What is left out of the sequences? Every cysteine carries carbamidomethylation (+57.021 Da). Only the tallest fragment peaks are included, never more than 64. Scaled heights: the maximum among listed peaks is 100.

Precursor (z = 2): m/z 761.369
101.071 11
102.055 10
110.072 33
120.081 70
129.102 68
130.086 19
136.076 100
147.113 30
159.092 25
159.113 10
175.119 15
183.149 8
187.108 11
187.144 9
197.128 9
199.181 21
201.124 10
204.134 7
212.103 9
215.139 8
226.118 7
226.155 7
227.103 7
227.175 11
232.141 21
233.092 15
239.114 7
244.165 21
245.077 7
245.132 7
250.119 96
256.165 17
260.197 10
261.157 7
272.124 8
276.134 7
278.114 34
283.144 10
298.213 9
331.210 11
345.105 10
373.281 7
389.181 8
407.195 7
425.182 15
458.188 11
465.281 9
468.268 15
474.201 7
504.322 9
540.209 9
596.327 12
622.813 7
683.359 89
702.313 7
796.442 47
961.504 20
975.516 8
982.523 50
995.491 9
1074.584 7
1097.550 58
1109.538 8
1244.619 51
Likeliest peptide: NYFDWISQHVGR
Confidence: almost certain, 99%
Modifications: none
Monoisotopic mass: 1520.7161 Da
Explained intensity: 61%
Observed mass: 1520.723 Da
Peptide ends: one end was not made by the enzyme
Peak assignments: y1+ 175.119, y2+ 232.141, y3+ 331.210, y4+ 468.268, y5+ 596.327, y6+ 683.359, y7+ 796.442, y8+ 982.523, y9+ 1097.550, y10+ 1244.619, y10++ 622.813, b2+ 278.114, b3+ 425.182, b4+ 540.209, a2+ 250.119, IS internal 201.124, immonium Q 101.071, immonium H 110.072, immonium F 120.081, immonium Y 136.076, immonium W 159.092

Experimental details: The digesting enzyme was trypsin. What were the spectra measured on? Q Exactive HF-X.